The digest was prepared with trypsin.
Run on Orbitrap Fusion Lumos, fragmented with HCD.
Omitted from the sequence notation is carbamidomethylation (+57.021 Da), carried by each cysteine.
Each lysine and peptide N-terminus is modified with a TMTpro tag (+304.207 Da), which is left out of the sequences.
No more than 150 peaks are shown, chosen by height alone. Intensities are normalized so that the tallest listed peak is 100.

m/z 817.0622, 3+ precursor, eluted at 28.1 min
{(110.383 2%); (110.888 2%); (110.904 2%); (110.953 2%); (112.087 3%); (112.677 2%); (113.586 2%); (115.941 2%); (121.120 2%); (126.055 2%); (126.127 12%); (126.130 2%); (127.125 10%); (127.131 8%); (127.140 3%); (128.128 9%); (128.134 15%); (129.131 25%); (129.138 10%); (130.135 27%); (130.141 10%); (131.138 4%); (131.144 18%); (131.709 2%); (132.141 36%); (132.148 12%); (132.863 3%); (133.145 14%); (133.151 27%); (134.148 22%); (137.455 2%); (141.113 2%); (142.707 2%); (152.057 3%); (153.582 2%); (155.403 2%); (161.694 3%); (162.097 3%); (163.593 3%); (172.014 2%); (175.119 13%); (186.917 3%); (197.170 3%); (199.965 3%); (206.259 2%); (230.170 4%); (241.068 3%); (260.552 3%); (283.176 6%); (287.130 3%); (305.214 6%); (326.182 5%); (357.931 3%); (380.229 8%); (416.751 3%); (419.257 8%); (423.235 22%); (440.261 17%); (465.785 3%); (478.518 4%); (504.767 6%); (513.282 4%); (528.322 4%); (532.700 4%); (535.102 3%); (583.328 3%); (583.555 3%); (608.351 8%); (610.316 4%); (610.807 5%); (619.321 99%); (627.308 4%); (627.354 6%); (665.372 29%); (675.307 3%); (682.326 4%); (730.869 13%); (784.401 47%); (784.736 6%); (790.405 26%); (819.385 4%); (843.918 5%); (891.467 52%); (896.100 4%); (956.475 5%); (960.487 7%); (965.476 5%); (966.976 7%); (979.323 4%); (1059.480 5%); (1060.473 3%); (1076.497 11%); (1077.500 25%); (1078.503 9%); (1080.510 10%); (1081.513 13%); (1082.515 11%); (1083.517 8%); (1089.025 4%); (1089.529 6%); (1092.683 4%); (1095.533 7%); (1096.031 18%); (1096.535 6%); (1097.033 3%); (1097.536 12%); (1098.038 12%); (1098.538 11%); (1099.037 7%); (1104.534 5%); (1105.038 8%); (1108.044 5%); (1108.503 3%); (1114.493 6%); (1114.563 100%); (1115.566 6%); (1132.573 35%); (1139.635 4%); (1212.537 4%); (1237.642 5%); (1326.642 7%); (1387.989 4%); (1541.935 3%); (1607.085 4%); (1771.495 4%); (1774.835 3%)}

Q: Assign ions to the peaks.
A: 175.12 y1 +R | 440.26 y4 +PPA | 608.35 y6 +PA | 665.37 y7 +G | 891.47 y9 +PE | 1212.54 y12 +PGS(+79.97) | 419.26 b1 +N | 627.35 b3 +HA | 513.28 b7++ | 1237.64 b9 +PD | 619.32 b9++ | 326.18 y3-NH3 | 163.59 y3-NH3++ | 423.24 y4-NH3 | 960.49 y10-H3PO4 | 1114.56 y12-H3PO4 | 1326.64 y14-H3PO4 | 966.98 y20-H3PO4++ | 504.77 b7-NH3++ | 610.81 b9-NH3++ | 730.87 b12-H3PO4++ | 819.39 b13-H2O++ | 843.92 b14-H3PO4++ | 956.48 b17-H3PO4++ | 528.32 a2 | 784.40 precursor-H3PO4+++ | 112.09 imm. R-NH3 | 305.21 tag ion | 126.13 tag reporter | 126.13 tag reporter | 127.13 tag reporter | 127.13 tag reporter | 128.13 tag reporter | 128.13 tag reporter | 129.13 tag reporter | 129.14 tag reporter | 130.14 tag reporter | 130.14 tag reporter | 131.14 tag reporter | 131.14 tag reporter | 132.14 tag reporter | 132.15 tag reporter | 133.15 tag reporter | 133.15 tag reporter | 134.15 tag reporter | 784.74 precursor-H3PO4+++ isotope | 1115.57 y12-H3PO4 isotope

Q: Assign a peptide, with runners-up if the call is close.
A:
* NHAGGQRPDPGS(+79.97)PEGPAPPAR (0.99)

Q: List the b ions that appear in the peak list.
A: b1, b3, b7 and b9.

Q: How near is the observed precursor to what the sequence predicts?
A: The theoretical value, m/z 817.0613, yields a relative error of +1.1 ppm.

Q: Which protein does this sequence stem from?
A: GTP-binding protein REM 2 (REM2, Q8IYK8), residues 284 to 304.

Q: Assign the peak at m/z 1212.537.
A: Peak m/z 1212.537 -> y12: the last 12 residues (PGSPEGPAPPAR), charge 1+.